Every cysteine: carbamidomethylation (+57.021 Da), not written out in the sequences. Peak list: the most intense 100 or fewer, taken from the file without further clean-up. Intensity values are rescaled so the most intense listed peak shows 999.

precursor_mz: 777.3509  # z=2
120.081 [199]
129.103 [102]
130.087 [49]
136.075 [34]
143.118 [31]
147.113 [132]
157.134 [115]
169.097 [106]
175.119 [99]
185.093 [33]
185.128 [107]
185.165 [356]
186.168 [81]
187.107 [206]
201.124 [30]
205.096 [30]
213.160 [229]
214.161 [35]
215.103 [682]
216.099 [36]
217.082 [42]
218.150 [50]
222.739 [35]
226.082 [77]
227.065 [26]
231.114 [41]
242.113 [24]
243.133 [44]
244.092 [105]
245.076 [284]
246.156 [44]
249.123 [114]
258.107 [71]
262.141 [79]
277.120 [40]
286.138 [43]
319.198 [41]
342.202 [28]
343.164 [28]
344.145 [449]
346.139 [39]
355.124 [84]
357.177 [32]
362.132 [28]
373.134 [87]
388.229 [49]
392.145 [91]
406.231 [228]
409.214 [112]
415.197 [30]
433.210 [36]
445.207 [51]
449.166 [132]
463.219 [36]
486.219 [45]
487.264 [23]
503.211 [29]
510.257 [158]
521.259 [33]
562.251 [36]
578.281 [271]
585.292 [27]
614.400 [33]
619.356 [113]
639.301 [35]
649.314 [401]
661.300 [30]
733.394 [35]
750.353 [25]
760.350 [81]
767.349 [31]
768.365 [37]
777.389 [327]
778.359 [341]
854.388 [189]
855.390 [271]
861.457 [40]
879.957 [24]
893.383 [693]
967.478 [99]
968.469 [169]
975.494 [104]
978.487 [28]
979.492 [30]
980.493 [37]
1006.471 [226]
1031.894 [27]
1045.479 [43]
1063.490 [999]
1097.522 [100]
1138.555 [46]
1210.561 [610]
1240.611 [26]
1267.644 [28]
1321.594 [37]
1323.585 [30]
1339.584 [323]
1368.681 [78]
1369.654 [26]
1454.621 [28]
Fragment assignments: 120.081: immonium F, 129.103: y1-H2O, 130.087: y1-NH3, 147.113: y1, 187.107: a2, 201.124: y2-NH3, 205.096: int FG, 215.103: b2, 217.082: int DE-CO, 218.150: y2, 227.065: int DE-H2O, 244.092: int AGD, 245.076: int DE, 249.123: int EF-CO, 258.107: int EAG, 277.120: int EF, 286.138: int GLD, 319.198: y3, 344.145: b3, 373.134: int DEAG, 392.145: int DEF, 406.231: y4, 433.210: int FGLD, 449.166: int DEFG, 521.259: y5, 578.281: y6, 649.314: y7, 661.300: y13-H2O++, 760.350: y8-H2O, 893.383: y9, 1006.471: y10, 1045.479: y11-H2O, 1063.490: y11, 1210.561: y12, 1321.594: y13-H2O, 1454.621: y14
Proposed sequence: VDEFGLDEAGDSTAK (near certain, 99%)
Modifications: none
Calculated monoisotopic mass: 1552.6893 Da
Precursor error: -1.3 ppm
Share of listed intensity explained: 57%
Measured neutral mass: 1552.687 Da

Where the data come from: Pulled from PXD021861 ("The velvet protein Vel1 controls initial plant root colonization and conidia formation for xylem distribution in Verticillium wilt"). The sample originates from Verticillium dahliae JR2. Experimental condition: strain: JR2; material: mycelium; medium: potato dextrose medium; time: 72 h growth; extract: GFP-Trap affinity pull-down. Digestion was done with trypsin. Mass spectrometer used: Q Exactive HF. Fragments with a clear isotope pattern were recalculated as singly charged ions.